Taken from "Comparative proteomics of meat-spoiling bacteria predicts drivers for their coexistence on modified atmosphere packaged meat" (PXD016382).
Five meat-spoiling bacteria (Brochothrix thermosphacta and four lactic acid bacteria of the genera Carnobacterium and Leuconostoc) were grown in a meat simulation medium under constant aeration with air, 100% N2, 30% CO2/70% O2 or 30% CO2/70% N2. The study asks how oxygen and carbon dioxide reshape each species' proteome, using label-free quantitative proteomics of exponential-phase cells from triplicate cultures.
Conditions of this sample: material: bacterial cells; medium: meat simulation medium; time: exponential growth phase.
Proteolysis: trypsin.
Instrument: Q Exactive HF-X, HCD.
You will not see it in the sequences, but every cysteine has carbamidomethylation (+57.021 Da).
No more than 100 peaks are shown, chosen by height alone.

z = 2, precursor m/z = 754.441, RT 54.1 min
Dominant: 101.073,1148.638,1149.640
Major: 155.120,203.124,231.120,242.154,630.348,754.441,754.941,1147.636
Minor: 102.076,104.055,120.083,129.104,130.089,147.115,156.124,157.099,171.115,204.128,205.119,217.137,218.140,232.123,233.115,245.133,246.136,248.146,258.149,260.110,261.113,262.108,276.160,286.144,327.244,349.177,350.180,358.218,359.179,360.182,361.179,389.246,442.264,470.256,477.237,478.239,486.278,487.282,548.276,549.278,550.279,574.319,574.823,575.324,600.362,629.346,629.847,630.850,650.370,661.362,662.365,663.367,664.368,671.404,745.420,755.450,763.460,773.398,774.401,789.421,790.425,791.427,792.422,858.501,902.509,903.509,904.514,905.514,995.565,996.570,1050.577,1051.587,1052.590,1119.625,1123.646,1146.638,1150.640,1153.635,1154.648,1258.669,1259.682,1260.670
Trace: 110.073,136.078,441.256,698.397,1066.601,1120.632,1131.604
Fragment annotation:
101.073 → imm(Q)
102.076 → imm(Q) 13C
110.073 → imm(H)
129.104 → y1-H2O
130.089 → y1-NH3
147.115 → y1
171.115 → b2
242.154 → b3
258.149 → y2-H2O
276.160 → y2
389.246 → y3
650.370 → b7
745.420 → y6
754.441 → precursor^2
754.941 → precursor^2 13C
755.450 → precursor^2 13C2
763.460 → b8
858.501 → y7
995.565 → y8
996.570 → y8 13C
1066.601 → y9
1119.625 → b11
1120.632 → b11 13C
1153.635 → y10
1154.648 → y10 13C
Sequence: LGALSAHLLQDLEK (almost certain, 99%)
Mods: none
Formula: C67H114N18O21
Calculated monoisotopic mass: 1506.8406 Da
Explained intensity: 26%
Bond coverage: 10 of 13
From protein: DNA topoisomerase 4 subunit A (parC, A0A1D2L5Y2)
Taxon: Brochothrix thermosphacta
Further peaks fit a co-eluting peptide: VMQPFLQLAQSDK/2 at m/z 752.91, with b2 231.120, y3 349.177, b3 359.179, y4 477.237, y5 548.276, y6 661.362, y7 789.421, y8 902.509, y10 1146.638